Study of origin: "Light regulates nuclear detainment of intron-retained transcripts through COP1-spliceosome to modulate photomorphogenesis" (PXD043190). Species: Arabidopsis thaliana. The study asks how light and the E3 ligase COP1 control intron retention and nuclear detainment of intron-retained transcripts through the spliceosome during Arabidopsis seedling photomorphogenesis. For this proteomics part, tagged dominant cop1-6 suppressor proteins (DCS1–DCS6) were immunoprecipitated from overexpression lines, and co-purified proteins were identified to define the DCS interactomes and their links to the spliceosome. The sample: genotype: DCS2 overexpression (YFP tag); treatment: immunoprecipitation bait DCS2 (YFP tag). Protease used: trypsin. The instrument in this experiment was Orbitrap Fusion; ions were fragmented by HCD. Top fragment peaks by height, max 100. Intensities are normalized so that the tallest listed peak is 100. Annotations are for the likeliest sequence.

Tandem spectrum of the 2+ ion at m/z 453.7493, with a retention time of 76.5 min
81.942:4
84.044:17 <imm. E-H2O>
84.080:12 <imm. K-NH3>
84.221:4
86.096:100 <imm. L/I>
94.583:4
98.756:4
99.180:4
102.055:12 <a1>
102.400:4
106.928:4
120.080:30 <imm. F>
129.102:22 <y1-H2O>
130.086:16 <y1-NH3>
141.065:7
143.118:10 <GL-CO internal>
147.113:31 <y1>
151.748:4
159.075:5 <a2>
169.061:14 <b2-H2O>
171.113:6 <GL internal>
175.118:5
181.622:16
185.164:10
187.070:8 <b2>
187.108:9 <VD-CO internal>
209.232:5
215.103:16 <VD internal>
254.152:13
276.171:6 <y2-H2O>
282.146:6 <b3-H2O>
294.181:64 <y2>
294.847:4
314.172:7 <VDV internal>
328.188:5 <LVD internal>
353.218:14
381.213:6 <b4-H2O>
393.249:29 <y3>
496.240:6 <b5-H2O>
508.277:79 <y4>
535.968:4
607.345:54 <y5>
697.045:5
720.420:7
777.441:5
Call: EGLVDVFK
Confidence: 99%
Elemental formula: C42H67N9O13
Calculated mass: 905.4858 Da
Precursor error: -2.0 ppm
Share of listed intensity explained: 82%
Bond coverage: 6 of 7
Precursor neutral mass: 905.484 Da
Termini: one end was not made by the enzyme
Stretches of unproven order: E1-G2